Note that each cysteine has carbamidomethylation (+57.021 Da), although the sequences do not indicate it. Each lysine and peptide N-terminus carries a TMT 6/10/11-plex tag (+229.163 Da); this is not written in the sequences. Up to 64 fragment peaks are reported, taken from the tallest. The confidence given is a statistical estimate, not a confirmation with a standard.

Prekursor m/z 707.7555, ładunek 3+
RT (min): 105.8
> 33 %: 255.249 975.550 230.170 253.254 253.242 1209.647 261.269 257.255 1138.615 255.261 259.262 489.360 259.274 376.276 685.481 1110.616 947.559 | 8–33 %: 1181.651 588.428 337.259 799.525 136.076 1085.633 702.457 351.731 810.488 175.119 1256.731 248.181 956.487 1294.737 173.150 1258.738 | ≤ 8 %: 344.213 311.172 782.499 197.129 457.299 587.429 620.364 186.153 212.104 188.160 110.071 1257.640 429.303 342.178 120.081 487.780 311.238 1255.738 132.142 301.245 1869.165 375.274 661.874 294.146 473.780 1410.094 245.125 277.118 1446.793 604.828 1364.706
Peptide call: KDGSEYAINPVIK (prob. 99%)
Mods: only the fixed ones | Elemental formula: C88[13C]12H164N19[15N]3O27 | Theoretical neutral mass: 2120.2450 Da | Explained intensity: 45% | Backbone bonds with an ion: 10 of 12 | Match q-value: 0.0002 | Source protein: Nuclear pore complex protein Nup210 (MGAL_10B008439, A0A8B6F7I0) | Residues: 364-376 | Taxon: Mytilus galloprovincialis | Precursor neutral mass: 2120.245 Da
Ions assigned:
136.076 → Y immonium
230.170 → intact tag
311.172 → int. NPV
351.731 → b2++
376.276 → y1+
489.360 → y2+
587.429 → b1+
588.428 → y3+
661.874 → b8++
685.481 → y4+
702.457 → b2+
782.499 → y5-NH3+
799.525 → y5+
947.559 → a5+
975.550 → b5+
1110.616 → a6+
1138.615 → b6+
1181.651 → a7+
1209.647 → b7+

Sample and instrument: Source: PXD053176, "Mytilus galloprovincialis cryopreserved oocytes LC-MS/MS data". The sample derives from Mytilus galloprovincialis. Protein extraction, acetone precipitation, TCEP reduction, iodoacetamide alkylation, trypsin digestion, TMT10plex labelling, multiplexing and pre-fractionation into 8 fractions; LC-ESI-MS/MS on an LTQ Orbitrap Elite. Sample conditions: material: oocytes; multiplexed conditions: seawater control, DMSO 1.5 M, ethylene glycol 1.5 M, each cryoprotectant with flash freezing or monitored slow freezing; fraction: 6. Protease for the digest: trypsin. Acquired on LTQ Orbitrap Elite.